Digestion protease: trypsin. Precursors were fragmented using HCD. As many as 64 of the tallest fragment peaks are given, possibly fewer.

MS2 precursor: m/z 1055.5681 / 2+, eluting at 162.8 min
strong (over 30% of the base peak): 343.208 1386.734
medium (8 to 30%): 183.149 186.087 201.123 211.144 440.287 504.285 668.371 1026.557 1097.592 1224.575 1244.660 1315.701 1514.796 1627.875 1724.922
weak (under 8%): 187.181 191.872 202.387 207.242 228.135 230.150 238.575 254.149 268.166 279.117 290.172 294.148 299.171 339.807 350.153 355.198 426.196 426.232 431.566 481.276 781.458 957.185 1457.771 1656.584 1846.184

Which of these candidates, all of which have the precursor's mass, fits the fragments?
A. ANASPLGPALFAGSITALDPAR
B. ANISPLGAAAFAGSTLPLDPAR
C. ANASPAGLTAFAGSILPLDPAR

It's B: ANISPLGAAAFAGSTLPLDPAR.

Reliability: almost certain, 99%
Labelled peaks:
343.208 y3
668.371 y6
781.458 y7
1026.557 y10
1097.592 y11
1244.660 y12
1315.701 y13
1386.734 y14
1457.771 y15
1514.796 y16
1627.875 y17
1724.922 y18
186.087 b2
299.171 b3
183.149 internal-PL-CO
201.123 internal-IS
211.144 internal-PL
228.135 internal-NI
268.166 internal-PLG
355.198 internal-SPLG
481.276 internal-PLGAAA